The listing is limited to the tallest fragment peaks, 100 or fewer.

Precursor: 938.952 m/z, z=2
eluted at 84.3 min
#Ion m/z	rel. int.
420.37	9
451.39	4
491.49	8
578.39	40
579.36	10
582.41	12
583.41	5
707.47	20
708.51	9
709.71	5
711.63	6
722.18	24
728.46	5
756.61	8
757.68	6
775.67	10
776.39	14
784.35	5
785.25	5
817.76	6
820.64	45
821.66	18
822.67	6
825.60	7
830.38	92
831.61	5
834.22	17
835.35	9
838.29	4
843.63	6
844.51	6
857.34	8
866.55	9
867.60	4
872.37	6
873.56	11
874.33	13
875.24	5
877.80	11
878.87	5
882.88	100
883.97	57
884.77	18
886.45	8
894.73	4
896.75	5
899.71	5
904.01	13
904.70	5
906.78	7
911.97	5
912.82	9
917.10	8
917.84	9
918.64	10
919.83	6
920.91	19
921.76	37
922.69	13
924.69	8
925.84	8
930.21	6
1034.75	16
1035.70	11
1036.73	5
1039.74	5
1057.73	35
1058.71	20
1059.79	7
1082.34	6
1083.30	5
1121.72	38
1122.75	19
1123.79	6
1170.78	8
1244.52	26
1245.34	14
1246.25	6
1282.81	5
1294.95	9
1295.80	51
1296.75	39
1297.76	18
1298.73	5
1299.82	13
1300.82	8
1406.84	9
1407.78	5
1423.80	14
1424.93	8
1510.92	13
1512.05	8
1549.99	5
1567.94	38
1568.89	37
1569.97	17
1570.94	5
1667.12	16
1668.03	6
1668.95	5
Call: LPVGSQC[+71.0371]SVDLESASGEK
Match confidence: 90%
Alternative assignments: nothing close
Modified residues: propionamide on C7 | Chemical formula: C77H129N21O31S | Calculated mass: 1875.8884 Da | Cleavages seen: 13 of 17 | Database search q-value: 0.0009 | Source protein: Tenascin (TNC, P24821) | Organism: Homo sapiens
Labelled peaks: 420.37 y4, 491.49 y5, 578.39 y6, 579.36 y6 13C, 582.41 b6, 583.41 b6 13C, 707.47 y7, 708.51 y7 13C, 756.61 b7, 775.67 y15-H2O++, 820.64 y8, 821.66 y8 13C, 825.60 b8-H2O, 834.22 y16++, 843.63 b8, 882.88 y17++, 918.64 y9-NH3, 919.83 y9-NH3 13C, 924.69 b9-H2O, 930.21 precursor-H2O++, 1034.75 y10, 1035.70 y10 13C, 1039.74 b10-H2O, 1057.73 b10, 1058.71 b10 13C, 1121.72 y11, 1122.75 y11 13C, 1170.78 b11, 1282.81 b12-NH3, 1295.80 y12, 1296.75 y12 13C, 1299.82 b12, 1300.82 b12 13C, 1406.84 y13-NH3, 1407.78 y13-NH3 13C, 1423.80 y13, 1424.93 y13 13C, 1510.92 y14, 1512.05 y14 13C, 1549.99 y15-H2O, 1567.94 y15, 1568.89 y15 13C

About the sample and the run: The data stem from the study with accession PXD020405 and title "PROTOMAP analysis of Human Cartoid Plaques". The sample is from Homo sapiens. Sample details: material: carotid atherosclerotic plaque tissue; clinical group: carotid atherosclerosis; method: SDS-PAGE in-gel tryptic digest, label-free LC-MS/MS; fraction: gel band 6. Proteins were subjected to digestion with trypsin. The peptide ions were fragmented by CID. Expect fragment mass errors of up to 0.5 m/z.